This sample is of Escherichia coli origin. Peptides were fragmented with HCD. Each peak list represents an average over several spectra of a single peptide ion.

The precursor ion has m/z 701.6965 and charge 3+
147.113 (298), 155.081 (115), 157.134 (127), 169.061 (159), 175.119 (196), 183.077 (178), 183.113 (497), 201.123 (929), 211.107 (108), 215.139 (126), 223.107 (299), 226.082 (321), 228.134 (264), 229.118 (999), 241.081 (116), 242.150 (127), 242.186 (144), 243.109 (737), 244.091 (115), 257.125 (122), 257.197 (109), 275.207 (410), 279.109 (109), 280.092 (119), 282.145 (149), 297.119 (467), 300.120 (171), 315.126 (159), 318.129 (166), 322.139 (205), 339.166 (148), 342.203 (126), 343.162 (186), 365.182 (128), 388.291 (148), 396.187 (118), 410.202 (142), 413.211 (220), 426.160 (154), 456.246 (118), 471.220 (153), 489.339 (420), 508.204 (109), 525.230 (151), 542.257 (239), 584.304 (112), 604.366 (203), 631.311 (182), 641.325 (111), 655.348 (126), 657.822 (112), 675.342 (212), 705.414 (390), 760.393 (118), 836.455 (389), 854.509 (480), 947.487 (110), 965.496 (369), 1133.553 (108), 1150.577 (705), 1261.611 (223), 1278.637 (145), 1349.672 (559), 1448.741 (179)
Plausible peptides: {"IDLNQAVAQGQEMTDTLKK": "99%"}
Molecular formula: C88H151N25O32S
Share of listed intensity explained: 69%
Backbone bonds with an ion: 16 of 18
Assigned peaks: {"147.113": "y1", "275.207": "y2", "388.291": "y3", "489.339": "y4", "604.366": "y5", "705.414": "y6", "836.455": "y7", "965.496": "y8", "1150.577": "y10", "1278.637": "y11", "1349.672": "y12", "675.342": "y12^2", "1448.741": "y13", "760.393": "y14^2", "229.118": "b2", "342.203": "b3", "456.246": "b4", "584.304": "b5", "257.197": "y2-H2O", "947.487": "y8-H2O", "1133.553": "y10-NH3", "1261.611": "y11-NH3", "631.311": "y11-NH3^2", "211.107": "b2-H2O", "201.123": "a2", "215.139": "internal-TL", "228.134": "internal-LN", "242.150": "internal-AVA", "242.186": "internal-LK", "243.109": "internal-NQ", "257.125": "internal-AQG", "297.119": "internal-GQE-H2O", "300.120": "internal-TDT-H2O", "315.126": "internal-GQE", "318.129": "internal-TDT", "343.162": "internal-DLN", "413.211": "internal-NQAV", "471.220": "internal-DLNQ"}